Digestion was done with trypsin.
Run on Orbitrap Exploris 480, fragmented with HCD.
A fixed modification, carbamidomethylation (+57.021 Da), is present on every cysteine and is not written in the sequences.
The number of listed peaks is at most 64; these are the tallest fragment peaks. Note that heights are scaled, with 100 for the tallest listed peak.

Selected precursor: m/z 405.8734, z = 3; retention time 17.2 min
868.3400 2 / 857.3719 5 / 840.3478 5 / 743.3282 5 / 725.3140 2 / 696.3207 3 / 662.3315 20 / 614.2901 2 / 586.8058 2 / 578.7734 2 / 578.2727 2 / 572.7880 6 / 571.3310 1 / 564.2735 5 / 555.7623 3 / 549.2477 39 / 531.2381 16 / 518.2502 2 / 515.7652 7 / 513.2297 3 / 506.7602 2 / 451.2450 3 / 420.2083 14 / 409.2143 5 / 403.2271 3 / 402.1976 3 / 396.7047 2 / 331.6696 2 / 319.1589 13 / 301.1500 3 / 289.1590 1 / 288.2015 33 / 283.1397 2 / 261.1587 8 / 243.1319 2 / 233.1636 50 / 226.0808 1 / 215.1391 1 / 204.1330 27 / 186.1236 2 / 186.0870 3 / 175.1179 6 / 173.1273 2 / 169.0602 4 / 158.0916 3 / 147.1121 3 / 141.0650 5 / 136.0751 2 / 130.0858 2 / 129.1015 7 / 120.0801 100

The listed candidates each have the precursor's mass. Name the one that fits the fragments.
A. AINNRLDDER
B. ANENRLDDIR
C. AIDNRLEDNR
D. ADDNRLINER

Option B, ANENRLDDIR. For the b and y ions, the match counts are 3 for A, 8 for B, 3 for C and 2 for D.

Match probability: 99%
Ions assigned: {"a2": 158.0916, "b2-NH3": 169.0602, "y1": 175.1179, "b2": 186.0870, "y2": 288.2015, "y3": 403.2271, "y7++": 451.2450, "y8-H2O++": 506.7602, "y8++": 515.7652, "y4": 518.2502, "y9-NH3++": 564.2735, "y9++": 572.7880}